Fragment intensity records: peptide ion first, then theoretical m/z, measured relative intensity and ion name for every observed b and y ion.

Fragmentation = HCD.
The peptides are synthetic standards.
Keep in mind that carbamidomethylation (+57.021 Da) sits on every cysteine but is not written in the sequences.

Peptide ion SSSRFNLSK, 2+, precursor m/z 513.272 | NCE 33
(938.505,0.030) y8
(879.432,0.470) b8
(792.400,0.560) b7
(679.316,1.000) b6
(608.340,0.050) y5
(565.273,0.080) b5
(469.756,0.060) y8²⁺
(440.220,0.040) b8²⁺
(418.204,0.110) b4
(396.704,0.040) b7²⁺
(347.229,0.060) y3
(340.162,0.100) b6²⁺
(234.145,0.570) y2
(175.071,0.110) b2
(147.113,0.490) y1

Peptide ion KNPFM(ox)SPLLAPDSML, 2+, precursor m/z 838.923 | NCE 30
(1414.703,0.030) b13
(1327.672,0.020) b12
(1115.592,0.800) b10
(1044.555,0.290) b9
(1043.544,0.010) y10
(956.512,0.030) y9
(931.471,0.130) b8
(773.376,0.030) b14²⁺
(746.375,0.020) y7
(721.334,0.060) b6
(707.855,0.060) b13²⁺
(634.302,0.120) b5
(633.291,0.330) y6
(562.254,1.000) y5
(558.299,0.120) b10²⁺
(522.781,0.080) b9²⁺
(487.266,0.030) b4
(466.239,0.030) b8²⁺
(350.174,0.070) y3
(263.142,0.140) y2
(243.145,0.050) b2
(132.102,0.030) y1

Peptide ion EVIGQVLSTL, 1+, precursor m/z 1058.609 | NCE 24
(927.515,0.300) b9
(830.498,0.230) y8
(826.467,0.470) b8
(739.435,0.880) b7
(717.414,0.170) y7
(660.393,0.040) y6
(626.351,1.000) b6
(532.334,0.100) y5
(527.282,0.320) b5
(342.202,0.050) b3

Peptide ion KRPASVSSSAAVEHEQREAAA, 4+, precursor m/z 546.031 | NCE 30
(1040.476,0.050) y9
(911.433,0.060) y8
(821.395,0.040) y16²⁺
(813.458,0.030) b8
(774.374,0.070) y7
(771.861,0.870) y15²⁺
(728.345,0.870) y14²⁺
(726.426,0.070) b7
(685.007,0.030) y20³⁺
(684.829,1.000) y13²⁺
(674.344,0.030) b19³⁺
(645.331,0.090) y6
(641.313,0.570) y12²⁺
(639.394,0.250) b6
(635.841,0.030) b13²⁺
(632.973,0.030) y19³⁺
(605.794,0.540) y11²⁺
(571.320,0.030) b12²⁺
(570.276,0.150) y10²⁺
(540.325,0.160) b5
(521.786,0.050) b11²⁺
(520.741,0.060) y9²⁺
(517.273,0.030) y5
(514.910,0.050) y15³⁺
(486.267,0.070) b10²⁺
(485.899,0.060) y14³⁺
(456.888,0.040) y13³⁺
(456.220,0.100) y8²⁺
(453.293,0.050) b4
(450.749,0.090) b9²⁺
(424.230,0.020) b13³⁺
(407.233,0.170) b8²⁺
(363.716,0.240) b7²⁺
(320.200,0.320) b6²⁺
(285.203,0.020) b2
(270.666,0.060) b5²⁺
(161.092,0.030) y2

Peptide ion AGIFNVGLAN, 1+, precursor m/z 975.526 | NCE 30
(843.472,0.090) b9
(772.435,0.270) b8
(659.351,0.310) b7
(602.330,1.000) b6
(587.315,0.070) y6
(503.261,0.400) b5
(473.272,0.340) y5
(389.218,0.150) b4
(374.203,0.170) y4
(242.150,0.600) b3
(204.098,0.250) y2
(133.061,0.080) y1

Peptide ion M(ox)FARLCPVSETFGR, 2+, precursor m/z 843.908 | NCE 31
(1512.697,0.091) b13
(1207.560,0.318) b10
(1165.567,0.773) y10
(1052.483,0.773) y9
(991.485,0.273) b8
(892.452,1.000) y8
(795.364,0.318) b6
(770.390,0.455) y13²⁺
(696.856,0.182) y12²⁺
(696.331,0.273) y6
(635.333,0.091) b5
(609.299,0.136) y5
(496.246,0.136) b8²⁺
(480.257,0.773) y4
(366.148,0.136) b3
(295.111,0.182) b2
(232.140,0.136) y2
(175.119,0.591) y1